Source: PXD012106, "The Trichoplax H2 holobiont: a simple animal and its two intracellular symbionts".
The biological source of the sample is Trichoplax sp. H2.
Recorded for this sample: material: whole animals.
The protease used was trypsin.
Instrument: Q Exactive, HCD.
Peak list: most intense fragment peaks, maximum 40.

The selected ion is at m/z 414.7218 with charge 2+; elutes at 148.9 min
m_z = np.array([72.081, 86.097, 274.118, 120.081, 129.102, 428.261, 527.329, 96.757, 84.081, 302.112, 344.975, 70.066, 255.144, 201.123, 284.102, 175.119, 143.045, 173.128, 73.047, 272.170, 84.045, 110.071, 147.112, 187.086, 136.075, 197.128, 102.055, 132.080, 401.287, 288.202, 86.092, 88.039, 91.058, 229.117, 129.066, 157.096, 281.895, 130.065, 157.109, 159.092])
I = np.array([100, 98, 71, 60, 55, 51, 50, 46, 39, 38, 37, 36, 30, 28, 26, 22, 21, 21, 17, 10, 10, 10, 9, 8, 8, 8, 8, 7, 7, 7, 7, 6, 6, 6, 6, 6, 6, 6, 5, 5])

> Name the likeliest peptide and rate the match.
DWVGVPR
Chance of being right: 0.95

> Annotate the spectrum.
imm P 70.066; imm V 72.081; a1 88.039; int VG-CO 129.102; int VG 157.096; y1-H2O 157.109; imm W 159.092; y1 175.119; int VP 197.128; y2-NH3 255.144; y2 272.170; a2 274.118; b2-H2O 284.102; b2 302.112; y4 428.261; y5 527.329

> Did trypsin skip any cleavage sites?
Zero missed sites.

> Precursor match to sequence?
A theoretical m/z of 414.7218 puts the error at +0.1 ppm.

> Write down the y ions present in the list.
y1, y2, y4 and y5.

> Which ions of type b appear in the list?
b2.